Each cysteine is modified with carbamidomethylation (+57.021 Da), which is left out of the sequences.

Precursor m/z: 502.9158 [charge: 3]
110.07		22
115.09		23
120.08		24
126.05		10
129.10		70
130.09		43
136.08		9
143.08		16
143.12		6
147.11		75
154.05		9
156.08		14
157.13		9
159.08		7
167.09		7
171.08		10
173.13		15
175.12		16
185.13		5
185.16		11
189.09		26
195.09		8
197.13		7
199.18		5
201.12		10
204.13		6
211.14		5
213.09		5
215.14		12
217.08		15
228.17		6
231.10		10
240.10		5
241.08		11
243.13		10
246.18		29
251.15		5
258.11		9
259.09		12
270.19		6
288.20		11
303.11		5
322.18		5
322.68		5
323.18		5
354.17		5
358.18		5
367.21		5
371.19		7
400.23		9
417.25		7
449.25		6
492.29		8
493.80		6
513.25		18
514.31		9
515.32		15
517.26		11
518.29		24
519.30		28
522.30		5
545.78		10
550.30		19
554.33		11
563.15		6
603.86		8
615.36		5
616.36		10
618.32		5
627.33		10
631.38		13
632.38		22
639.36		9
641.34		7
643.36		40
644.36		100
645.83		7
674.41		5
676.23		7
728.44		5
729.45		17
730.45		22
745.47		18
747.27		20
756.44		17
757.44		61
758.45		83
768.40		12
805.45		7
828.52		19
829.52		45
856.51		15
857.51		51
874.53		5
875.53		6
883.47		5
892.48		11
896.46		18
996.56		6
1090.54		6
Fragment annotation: 175.12 is y1 +R, 322.18 is y2 +F, 492.29 is y4 +GI, 639.36 is y5 +F, 768.40 is y6 +E, 896.46 is y7 +Q, 517.26 is y8(2+) +H, 1090.54 is y9 +G, 545.78 is y9(2+), 645.83 is y11(2+) +SL, 217.08 is b2 +SE, 189.09 is a2, 110.07 is Imm-H, 120.08 is Imm-F
Candidates, best first:
1) SESLGHQEFGIFR	90%
Mods: none
Theoretical neutral mass: 1505.7263 Da
Cleavages seen: 9 of 12
Observed mass: 1505.726 Da

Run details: For digestion, trypsin was used. Instrument: Orbitrap Exploris 480, HCD.